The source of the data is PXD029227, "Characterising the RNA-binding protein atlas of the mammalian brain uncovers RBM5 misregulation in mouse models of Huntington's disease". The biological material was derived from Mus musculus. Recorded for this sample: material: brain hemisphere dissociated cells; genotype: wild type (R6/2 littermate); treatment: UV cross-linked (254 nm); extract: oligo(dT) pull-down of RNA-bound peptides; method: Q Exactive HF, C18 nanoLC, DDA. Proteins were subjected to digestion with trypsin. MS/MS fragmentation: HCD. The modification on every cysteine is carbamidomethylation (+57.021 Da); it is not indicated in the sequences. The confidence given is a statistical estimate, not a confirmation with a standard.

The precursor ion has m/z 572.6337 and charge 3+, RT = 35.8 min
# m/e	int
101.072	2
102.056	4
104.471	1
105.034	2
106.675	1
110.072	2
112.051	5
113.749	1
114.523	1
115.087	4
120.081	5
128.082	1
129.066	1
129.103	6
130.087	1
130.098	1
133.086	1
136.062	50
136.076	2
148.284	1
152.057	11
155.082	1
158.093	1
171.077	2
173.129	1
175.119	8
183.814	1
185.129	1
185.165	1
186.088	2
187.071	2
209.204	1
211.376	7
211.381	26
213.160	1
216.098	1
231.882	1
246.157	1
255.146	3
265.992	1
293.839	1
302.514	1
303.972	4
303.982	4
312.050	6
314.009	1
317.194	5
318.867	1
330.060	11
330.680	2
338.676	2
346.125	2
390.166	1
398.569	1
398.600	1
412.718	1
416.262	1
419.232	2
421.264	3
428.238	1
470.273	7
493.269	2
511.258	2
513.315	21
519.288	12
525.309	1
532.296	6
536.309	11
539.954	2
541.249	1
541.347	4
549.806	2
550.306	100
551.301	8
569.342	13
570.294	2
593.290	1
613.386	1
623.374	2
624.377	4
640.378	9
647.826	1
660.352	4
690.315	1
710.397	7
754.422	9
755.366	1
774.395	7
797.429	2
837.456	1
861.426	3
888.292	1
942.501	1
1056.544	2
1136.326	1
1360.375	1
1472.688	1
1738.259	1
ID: (fo)-RTALVANTSNM(ox)PVAAR
Certainty: more likely than not, 75%
Measured neutral mass: 1714.879 Da
Identified fragments: 175.119 = y1 | 246.157 = y2 | 317.194 = y3 | 416.262 = y4 | 513.315 = y5 | 660.352 = y6 | 330.680 = y6++ | 774.395 = y7 | 861.426 = y8 | 470.273 = b4 | 569.342 = b5 | 640.378 = b6 | 754.422 = b7 | 428.238 = b8++ | 942.501 = b9 | 1056.544 = b10 | 158.093 = y1-NH3 | 710.397 = y7-CH4SO | 797.429 = y8-CH4SO | 837.456 = b8-H2O | 419.232 = b8-H2O++ | 593.290 = b11-H2O++ | 541.347 = a5 | 551.301 = parent-CH4SO+++